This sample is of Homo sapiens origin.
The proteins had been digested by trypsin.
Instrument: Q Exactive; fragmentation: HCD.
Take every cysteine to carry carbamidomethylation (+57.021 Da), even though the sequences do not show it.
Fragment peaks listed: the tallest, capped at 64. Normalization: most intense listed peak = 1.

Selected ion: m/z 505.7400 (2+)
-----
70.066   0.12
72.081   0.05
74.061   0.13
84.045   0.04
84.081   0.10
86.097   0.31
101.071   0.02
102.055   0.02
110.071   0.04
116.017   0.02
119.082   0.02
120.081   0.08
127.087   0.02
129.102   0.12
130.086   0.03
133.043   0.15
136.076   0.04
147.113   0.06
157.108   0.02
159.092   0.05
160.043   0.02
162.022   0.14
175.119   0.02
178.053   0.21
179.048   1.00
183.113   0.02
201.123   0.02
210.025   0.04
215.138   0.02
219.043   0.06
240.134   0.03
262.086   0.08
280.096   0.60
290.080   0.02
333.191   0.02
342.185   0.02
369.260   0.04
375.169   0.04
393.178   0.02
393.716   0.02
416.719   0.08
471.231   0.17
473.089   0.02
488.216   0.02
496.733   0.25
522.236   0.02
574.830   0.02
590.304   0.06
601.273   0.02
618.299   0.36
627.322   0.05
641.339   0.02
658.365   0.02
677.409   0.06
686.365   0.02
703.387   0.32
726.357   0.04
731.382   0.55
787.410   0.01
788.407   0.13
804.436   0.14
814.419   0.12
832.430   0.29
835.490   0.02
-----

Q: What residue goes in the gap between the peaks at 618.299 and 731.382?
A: Difference 113.083, in line with leucine or isoleucine (L/I) (residue mass 113.084).

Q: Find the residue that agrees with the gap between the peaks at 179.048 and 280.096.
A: That is a gap of 101.048, so it matches threonine (T) (residue mass 101.048).

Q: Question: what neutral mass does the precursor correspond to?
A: The expression (m/z − 1.00728) × 2 evaluates to 1009.465 Da.

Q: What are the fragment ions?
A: 179.048 = y1+ +C | 280.096 = y2+ +T | 393.178 = y3+ +L | 342.185 = b3+ +RNA | 471.231 = b4+ +E | 618.299 = b5+ +F | 731.382 = b6+ +L | 832.430 = b7+ +T | 416.719 = b7++ | 262.086 = y2-H2O+ | 375.169 = y3-H2O+ | 522.236 = y4-H2O+ | 601.273 = b5-NH3+ | 814.419 = b7-H2O+ | 590.304 = a5+ | 703.387 = a6+ | 804.436 = a7+ | 496.733 = prec-H2O++ | 215.138 = internal LT | 74.061 = imm(T) | 84.045 = imm(E-H2O) | 86.097 = imm(L/I) | 102.055 = imm(E) | 120.081 = imm(F) | 133.043 = imm(C(cam))

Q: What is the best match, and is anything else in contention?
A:
* RNAEFLTC (0.98)

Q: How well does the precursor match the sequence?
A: +0.3 ppm, based on a calculated m/z of 505.7398.

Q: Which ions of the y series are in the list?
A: y1, y2 and y3.